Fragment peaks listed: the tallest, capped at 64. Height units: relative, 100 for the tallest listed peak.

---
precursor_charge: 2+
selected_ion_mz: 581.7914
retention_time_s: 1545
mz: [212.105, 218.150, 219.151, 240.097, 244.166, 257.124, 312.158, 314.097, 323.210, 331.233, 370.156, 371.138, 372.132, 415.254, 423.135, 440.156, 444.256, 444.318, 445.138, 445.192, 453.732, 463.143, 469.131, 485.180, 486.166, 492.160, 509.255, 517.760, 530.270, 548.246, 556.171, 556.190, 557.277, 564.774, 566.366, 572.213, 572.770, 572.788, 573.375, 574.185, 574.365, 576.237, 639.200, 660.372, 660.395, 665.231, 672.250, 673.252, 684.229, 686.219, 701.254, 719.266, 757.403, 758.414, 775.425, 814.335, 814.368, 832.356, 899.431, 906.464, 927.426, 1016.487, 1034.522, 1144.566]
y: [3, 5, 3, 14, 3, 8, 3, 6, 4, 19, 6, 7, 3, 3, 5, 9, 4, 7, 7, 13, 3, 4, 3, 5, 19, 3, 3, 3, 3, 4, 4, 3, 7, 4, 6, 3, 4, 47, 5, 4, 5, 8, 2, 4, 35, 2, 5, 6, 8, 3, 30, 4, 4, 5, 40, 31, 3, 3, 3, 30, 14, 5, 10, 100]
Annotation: 572.788 (precursor-18^2), 775.425 (y7), 660.395 (y6), 814.335 (b7-18), 701.254 (b6-18), 906.464 (y8), 486.166 (b4-17), 331.233 (y3), 927.426 (b8-18), 240.097 (b2-17), 445.192 (int. DSEL), 1034.522 (y9), 257.124 (b2), 444.318 (y4), 371.138 (b3-17), 370.156 (b3-18), 1016.487 (b9), 218.150 (y2), 485.180 (b4-18), 757.403 (y7-18), 719.266 (b6), 572.213 (b5-18), 832.356 (b7), 453.732 (y8^2), 509.255 (y9-17^2), 517.760 (y9^2)
Peptide: QQMDSELIAK, secure
Mods: none; Molecular formula: C48H83N13O18S; Calculated mass: 1161.5700 Da; Error: -1.5 ppm; Bond coverage: 8 of 9; Taxon: Caulobacter vibrioides; Neutral mass: 1161.568 Da

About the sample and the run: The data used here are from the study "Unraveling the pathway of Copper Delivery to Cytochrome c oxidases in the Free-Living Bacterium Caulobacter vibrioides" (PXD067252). In terms of species, the sample is from Caulobacter vibrioides NA1000. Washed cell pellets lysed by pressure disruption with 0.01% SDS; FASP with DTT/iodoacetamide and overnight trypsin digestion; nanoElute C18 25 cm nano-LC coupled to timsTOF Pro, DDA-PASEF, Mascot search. Conditions of this sample: strain: NA1000; material: whole cells. Proteolysis was carried out with trypsin. Which instrument? timsTOF Pro.